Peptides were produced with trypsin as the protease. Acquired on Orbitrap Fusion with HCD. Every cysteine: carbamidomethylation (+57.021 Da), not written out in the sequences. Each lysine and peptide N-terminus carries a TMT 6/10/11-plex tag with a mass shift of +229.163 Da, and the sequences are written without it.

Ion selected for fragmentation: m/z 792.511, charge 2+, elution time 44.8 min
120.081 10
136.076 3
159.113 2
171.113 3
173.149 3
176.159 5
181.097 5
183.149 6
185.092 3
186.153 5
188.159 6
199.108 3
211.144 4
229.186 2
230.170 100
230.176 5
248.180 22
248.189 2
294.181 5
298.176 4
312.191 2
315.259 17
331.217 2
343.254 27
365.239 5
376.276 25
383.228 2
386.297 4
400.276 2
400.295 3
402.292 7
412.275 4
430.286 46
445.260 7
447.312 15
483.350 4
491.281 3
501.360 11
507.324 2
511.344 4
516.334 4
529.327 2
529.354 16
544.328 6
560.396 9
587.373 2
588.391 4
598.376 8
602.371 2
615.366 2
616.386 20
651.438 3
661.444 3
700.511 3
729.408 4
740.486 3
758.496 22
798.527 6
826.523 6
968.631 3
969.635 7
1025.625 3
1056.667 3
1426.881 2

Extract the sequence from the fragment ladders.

The neutral mass of the precursor (m/z 792.511, 2+) is 1583.007 Da.

y series, C-terminal residue first, counted from water plus a proton (19.018):
y1 376.276: +357.258 = K(+229.16)
y2 447.312: +71.036 = A
y3 560.396: +113.084 = L/I
y4 661.444: +101.048 = T
y5 758.496: +97.052 = P
y7 968.631: +210.135 = a gap consistent with L/I + P
Spacing between the final y ion and MH+: 615.38 = an unread stretch

We read the b series from the N-terminus, starting from a proton (1.007):
b1 343.254: +342.247 = L/I with the terminal +229.16
b2 430.286: +87.032 = S
b3 529.354: +99.068 = V
b4 616.386: +87.032 = S
b6 826.523: +210.137 = a gap consistent with L/I + P

That gives LSVS{210.137}PTLAK; these steps do not settle the rest. Any L could be I.

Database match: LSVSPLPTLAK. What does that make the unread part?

PL accounts for the 210.137 gap (calc. 210.137).
Peptide mass: 1583.006 Da (calculated).

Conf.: secure
Labelled peaks: 230.170 is tag ion; 430.286 is b2; 343.254 is b1; 376.276 is y1; 758.496 is y5; 616.386 is b4; 315.259 is a1; 529.354 is b3; 447.312 is y2; 501.360 is a3; 560.396 is y3; 598.376 is b4-18; 402.292 is a2; 826.523 is b6; 183.149 is int. PL-28; 798.527 is a6; 294.181 is int. LPT-18; 181.097 is int. PT-18; 511.344 is b3-18; 412.275 is b2-18; 588.391 is a4; 211.144 is int. PL; 298.176 is int. SPL; 199.108 is int. PT; 661.444 is y4; 968.631 is y7; 740.486 is y5-18; 171.113 is int. PT-28; 185.092 is int. SP; 312.191 is int. LPT; 383.228 is int. PTLA